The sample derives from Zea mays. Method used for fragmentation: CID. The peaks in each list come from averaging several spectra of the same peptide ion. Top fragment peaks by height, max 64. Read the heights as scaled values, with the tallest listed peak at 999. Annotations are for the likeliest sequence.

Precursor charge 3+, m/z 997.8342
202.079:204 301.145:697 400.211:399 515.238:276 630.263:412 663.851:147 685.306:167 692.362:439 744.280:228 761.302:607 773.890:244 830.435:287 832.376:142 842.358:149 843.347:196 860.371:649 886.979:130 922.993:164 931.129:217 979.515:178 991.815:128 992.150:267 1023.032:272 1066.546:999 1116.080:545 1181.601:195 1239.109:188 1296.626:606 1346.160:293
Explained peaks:
* 663.85 = y12++
* 692.36 = y13++ +G
* 773.89 = y14++ +Y
* 830.44 = y15++ +L
* 886.98 = y16++ +I
* 979.52 = y18++ +NA
* 1023.03 = y19++ +S
* 1066.55 = y20++ +S
* 1116.08 = y21++ +V
* 1181.60 = y22++ +M
* 1239.11 = y23++ +D
* 1296.63 = y24++ +D
* 1346.16 = y25++ +V
* 202.08 = b2 +SN
* 301.15 = b3 +V
* 400.21 = b4 +V
* 515.24 = b5 +D
* 630.26 = b6 +D
* 761.30 = b7 +M
* 860.37 = b8 +V
* 744.28 = b7-NH3
* 842.36 = b8-H2O
* 843.35 = b8-NH3
* 832.38 = a8
* 991.82 = p-H2O+++
* 992.15 = p-NH3+++
Candidates:
- SNVVDDMVSSNAILYGPGEHPDHVVVIK, 99%
Mods: none; Matched intensity: 94%; Backbone bonds with an ion: 14 of 27